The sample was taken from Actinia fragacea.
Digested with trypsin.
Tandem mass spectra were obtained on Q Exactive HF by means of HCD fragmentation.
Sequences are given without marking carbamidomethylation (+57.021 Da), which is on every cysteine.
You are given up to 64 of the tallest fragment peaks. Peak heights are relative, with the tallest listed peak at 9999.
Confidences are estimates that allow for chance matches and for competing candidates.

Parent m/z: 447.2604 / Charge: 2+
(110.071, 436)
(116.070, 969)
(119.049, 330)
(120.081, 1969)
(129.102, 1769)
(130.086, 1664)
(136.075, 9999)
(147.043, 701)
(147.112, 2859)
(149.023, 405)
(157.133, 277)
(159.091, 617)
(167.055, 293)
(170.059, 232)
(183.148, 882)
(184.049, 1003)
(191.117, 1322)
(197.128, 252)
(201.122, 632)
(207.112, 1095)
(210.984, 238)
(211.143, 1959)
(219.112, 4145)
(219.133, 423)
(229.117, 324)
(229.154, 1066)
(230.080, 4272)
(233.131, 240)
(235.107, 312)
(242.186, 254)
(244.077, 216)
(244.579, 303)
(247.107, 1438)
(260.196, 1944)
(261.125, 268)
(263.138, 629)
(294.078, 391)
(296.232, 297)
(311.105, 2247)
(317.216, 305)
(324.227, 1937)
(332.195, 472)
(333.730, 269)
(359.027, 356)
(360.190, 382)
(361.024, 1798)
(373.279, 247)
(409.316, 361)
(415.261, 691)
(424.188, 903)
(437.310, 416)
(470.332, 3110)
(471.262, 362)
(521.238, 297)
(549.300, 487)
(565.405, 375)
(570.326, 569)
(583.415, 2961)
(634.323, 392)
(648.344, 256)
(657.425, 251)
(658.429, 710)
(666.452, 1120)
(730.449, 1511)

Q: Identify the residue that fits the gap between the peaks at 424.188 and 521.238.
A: Gap 97.050: proline (P), residue mass 97.053.

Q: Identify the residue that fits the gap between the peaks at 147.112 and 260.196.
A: Subtraction gives 113.084, which matches the residue mass of leucine or isoleucine (L/I) (113.084).

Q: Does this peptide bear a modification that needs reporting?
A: Yes. To be listed: oxidation on M2.

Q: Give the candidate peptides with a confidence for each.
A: YM[Oxidation]LPIIK
ID confidence: probable, 95%

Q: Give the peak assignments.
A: 129.102 (y1-18), 130.086 (y1-17), 136.075 (Imm-Y), 147.112 (y1), 183.148 (internal LP-28), 211.143 (internal LP), 233.131 (internal M[Oxidation]L-28), 242.186 (y2-18), 247.107 (b2-64), 260.196 (y2), 261.125 (internal M[Oxidation]L), 311.105 (b2), 324.227 (internal LPI), 360.190 (b3-64), 373.279 (y3), 415.261 (precursor-64(2+)), 424.188 (b3), 437.310 (internal LPII), 470.332 (y4), 471.262 (internal M[Oxidation]LPI), 521.238 (b4), 570.326 (b5-64), 583.415 (y5), 634.323 (b5), 666.452 (y6-64), 730.449 (y6)

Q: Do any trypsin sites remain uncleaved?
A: Zero missed sites.

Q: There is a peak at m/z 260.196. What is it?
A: Identity of m/z 260.196: y2 - the last 2 residues (IK), charge 1+.